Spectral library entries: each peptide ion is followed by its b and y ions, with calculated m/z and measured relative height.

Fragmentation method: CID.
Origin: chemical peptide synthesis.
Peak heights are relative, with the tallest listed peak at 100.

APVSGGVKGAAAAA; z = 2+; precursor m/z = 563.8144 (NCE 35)
161.092 / 1 y2, 169.097 / 3 b2, 232.129 / 2 y3
268.166 / 8 b3, 303.166 / 2 y4, 355.198 / 6 b4
412.219 / 5 b5, 412.735 / 4 b10(2+), 431.225 / 9 y6
448.253 / 6 b11(2+), 469.241 / 12 b6, 479.769 / 2 y12(2+)
483.772 / 51 b12(2+), 519.291 / 100 b13(2+), 528.296 / 18 y13(2+)
568.309 / 7 b7, 658.388 / 2 y8, 696.404 / 9 b8
715.410 / 8 y9, 753.425 / 2 b9, 772.431 / 16 y10
824.462 / 10 b10, 859.463 / 25 y11, 895.500 / 12 b11
958.532 / 10 y12, 966.537 / 25 b12

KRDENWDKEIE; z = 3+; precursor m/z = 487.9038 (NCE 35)
148.060 / 13 y1, 261.145 / 6 y2, 265.140 / 1 b4(2+)
285.203 / 2 b2, 322.162 / 2 b5(2+), 390.187 / 7 y3
400.230 / 15 b3, 410.198 / 4 y6(2+), 415.201 / 8 b6(2+)
467.219 / 5 y7(2+), 472.715 / 18 b7(2+), 518.282 / 8 y4
529.273 / 8 b4, 531.741 / 2 y8(2+), 536.762 / 17 b8(2+)
601.283 / 23 b9(2+), 633.309 / 25 y5, 643.316 / 20 b5
657.826 / 100 b10(2+), 667.305 / 5 y10(2+), 819.388 / 8 y6
829.395 / 2 b6, 944.422 / 7 b7

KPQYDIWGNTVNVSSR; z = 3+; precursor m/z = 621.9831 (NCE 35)
226.155 / 3 b2, 262.151 / 12 y2, 316.656 / 1 b5(2+)
331.185 / 4 y6(2+), 349.183 / 26 y3, 354.214 / 4 b3
373.198 / 20 b6(2+), 381.709 / 4 y7(2+), 438.730 / 3 y8(2+)
448.251 / 16 y4, 466.237 / 14 b7(2+), 467.241 / 7 y9(2+)
494.748 / 8 b8(2+), 517.277 / 4 b4, 551.769 / 35 b9(2+)
560.281 / 15 y10(2+), 562.294 / 100 y5, 602.293 / 49 b10(2+)
632.304 / 5 b5, 651.828 / 30 b11(2+), 661.363 / 43 y6
674.336 / 4 y12(2+), 708.849 / 13 b12(2+), 745.388 / 40 b6
755.868 / 2 y13(2+), 758.383 / 25 b13(2+), 762.410 / 13 y7
801.899 / 13 b14(2+), 819.897 / 6 y14(2+), 845.415 / 6 b15(2+)
868.424 / 3 y15(2+), 876.453 / 10 y8, 931.467 / 20 b7
933.475 / 10 y9, 988.489 / 12 b8, 1102.532 / 10 b9
1203.579 / 2 b10